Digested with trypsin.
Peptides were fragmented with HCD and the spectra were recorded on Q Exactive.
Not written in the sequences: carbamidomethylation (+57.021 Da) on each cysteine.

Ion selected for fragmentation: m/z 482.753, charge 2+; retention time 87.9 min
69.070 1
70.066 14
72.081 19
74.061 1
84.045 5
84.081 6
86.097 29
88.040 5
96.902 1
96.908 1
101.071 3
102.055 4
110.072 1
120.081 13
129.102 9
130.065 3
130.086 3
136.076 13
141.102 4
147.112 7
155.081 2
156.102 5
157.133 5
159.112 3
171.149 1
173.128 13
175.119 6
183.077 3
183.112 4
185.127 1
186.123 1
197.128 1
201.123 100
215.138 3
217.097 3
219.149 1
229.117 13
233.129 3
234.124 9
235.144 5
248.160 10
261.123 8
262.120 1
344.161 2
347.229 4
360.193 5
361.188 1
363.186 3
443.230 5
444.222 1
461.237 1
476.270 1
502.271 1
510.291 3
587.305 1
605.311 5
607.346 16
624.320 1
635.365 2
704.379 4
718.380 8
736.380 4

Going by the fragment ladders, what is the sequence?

A precursor at m/z 482.753 with charge 2+ means a neutral mass of 963.491 Da.

Reading the y ions from the C-terminus, with water plus a proton (19.018) as the start:
y1 147.112: +128.094 = K
y2 248.160: +101.048 = T
y3 347.229: +99.069 = V
y4 510.291: +163.062 = Y
y5 607.346: +97.055 = P
y6 736.380: +129.034 = E
From the last y ion up to MH+: 228.12 = tentatively D + L/I, or E + V, order unknown

Together the steps give [228.12]EPYVTK, with each open stretch written as its mass.

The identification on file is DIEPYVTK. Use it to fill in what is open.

228.12 Da is DI, whose residues add up to 228.111.
Total: 963.491 Da calculated, 963.491 Da from the precursor.

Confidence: very high
Fragment assignments: 70.066 is P immonium, 72.081 is V immonium, 74.061 is T immonium, 84.045 is E-H2O immonium, 84.081 is K-NH3 immonium, 86.097 is L/I immonium, 88.040 is a_1, 102.055 is E immonium, 129.102 is y_1-H2O, 130.086 is y_1-NH3, 136.076 is Y immonium, 147.112 is y_1, 201.123 is a_2, 229.117 is b_2, 233.129 is int. PY-CO, 248.160 is y_2, 261.123 is int. PY, 347.229 is y_3, 360.193 is int. PYV, 461.237 is int. PYVT, 510.291 is y_4, 607.346 is y_5, 718.380 is y_6-H2O, 736.380 is y_6
Probable co-eluting peptide: NFVELSEK, charge 2, m/z 483.25; its peaks: 262.120 is b_2, 361.188 is b_3, 363.186 is y_3, 476.270 is y_4, 605.311 is y_5, 704.379 is y_6